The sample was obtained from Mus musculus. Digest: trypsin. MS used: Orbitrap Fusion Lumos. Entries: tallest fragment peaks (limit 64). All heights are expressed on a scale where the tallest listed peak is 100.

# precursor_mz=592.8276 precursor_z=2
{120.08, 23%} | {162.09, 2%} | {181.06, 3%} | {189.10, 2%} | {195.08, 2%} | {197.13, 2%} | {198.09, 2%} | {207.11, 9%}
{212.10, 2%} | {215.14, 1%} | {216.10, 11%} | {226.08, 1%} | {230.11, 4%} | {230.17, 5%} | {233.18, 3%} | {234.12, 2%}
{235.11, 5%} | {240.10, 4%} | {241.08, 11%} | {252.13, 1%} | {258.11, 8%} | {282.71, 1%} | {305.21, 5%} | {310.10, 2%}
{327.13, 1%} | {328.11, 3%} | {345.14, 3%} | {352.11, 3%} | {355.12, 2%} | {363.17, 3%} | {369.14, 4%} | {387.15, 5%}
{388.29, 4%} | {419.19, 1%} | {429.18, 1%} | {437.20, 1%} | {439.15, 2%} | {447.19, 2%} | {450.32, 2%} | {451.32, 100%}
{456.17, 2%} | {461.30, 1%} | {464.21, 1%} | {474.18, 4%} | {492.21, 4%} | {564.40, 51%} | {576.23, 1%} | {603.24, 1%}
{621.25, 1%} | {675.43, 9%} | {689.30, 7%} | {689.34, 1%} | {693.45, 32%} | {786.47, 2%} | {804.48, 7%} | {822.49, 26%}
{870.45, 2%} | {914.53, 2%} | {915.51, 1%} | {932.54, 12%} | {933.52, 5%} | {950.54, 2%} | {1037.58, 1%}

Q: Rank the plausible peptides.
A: FSQEEIK[TMTpro]
Assignment confidence: high

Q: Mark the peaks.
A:
120.08	imm. F
198.09	internal SQ-H2O
207.11	a2+
216.10	internal SQ
230.11	internal QE-CO
235.11	b2+
240.10	internal QE-H2O
258.11	internal QE
305.21	intact tag
327.13	internal SQE-H2O
345.14	internal SQE
363.17	b3+
369.14	internal QEE-H2O
387.15	internal QEE
451.32	y1+
464.21	a4+
474.18	internal SQEE
492.21	b4+
564.40	y2+
603.24	b5-H2O+
621.25	b5+
675.43	y3-H2O+
693.45	y3+
804.48	y4-H2O+
822.49	y4+
932.54	y5-H2O+
933.52	y5-NH3+
950.54	y5+
1037.58	y6+

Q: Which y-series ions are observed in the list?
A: y1, y2, y3, y4, y5 and y6.

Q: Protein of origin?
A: Myosin regulatory light chain 11 (Myl11, P97457), residues 131 to 137; number of other genes with the same peptide: 2.

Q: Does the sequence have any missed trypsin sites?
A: None.